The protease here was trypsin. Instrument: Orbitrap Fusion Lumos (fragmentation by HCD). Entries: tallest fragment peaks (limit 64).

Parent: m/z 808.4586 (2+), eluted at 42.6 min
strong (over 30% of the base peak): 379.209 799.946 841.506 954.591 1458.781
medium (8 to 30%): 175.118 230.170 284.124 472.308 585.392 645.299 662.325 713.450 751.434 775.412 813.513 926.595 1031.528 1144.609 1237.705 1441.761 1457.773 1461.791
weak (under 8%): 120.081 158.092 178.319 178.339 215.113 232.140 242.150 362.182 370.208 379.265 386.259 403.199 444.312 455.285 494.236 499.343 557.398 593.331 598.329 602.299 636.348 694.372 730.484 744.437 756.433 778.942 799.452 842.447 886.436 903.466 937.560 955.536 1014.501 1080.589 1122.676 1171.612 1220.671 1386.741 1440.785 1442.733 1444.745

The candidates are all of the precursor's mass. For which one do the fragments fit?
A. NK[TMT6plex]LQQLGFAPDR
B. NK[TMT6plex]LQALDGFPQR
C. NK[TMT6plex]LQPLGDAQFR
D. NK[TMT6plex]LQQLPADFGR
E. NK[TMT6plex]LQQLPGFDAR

The answer is D. The counts of b and y ions that match are 12 for A, 8 for B, 8 for C, 17 for D and 12 for E.

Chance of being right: 99%
Fragment assignments: 120.081: imm. F, 158.092: y1-NH3, 175.118: y1, 215.113: y2-NH3, 230.170: whole tag, 232.140: y2, 242.150: internal-LQ, 284.124: internal-PAD, 362.182: y3-NH3, 370.208: internal-LQQ, 379.209: y3, 444.312: a2, 455.285: b2-NH3, 472.308: b2, 494.236: y4, 557.398: a3, 585.392: b3, 645.299: y6-NH3, 662.325: y6, 713.450: b4, 751.434: y11++, 775.412: y7, 799.452: prec-H2O++, 799.946: prec-NH3++, 813.513: a5, 841.506: b5, 886.436: y8-NH3, 903.466: y8, 926.595: a6, 937.560: b6-NH3, 954.591: b6, 1014.501: y9-NH3, 1031.528: y9, 1122.676: b8, 1144.609: y10, 1220.671: b9-NH3, 1237.705: b9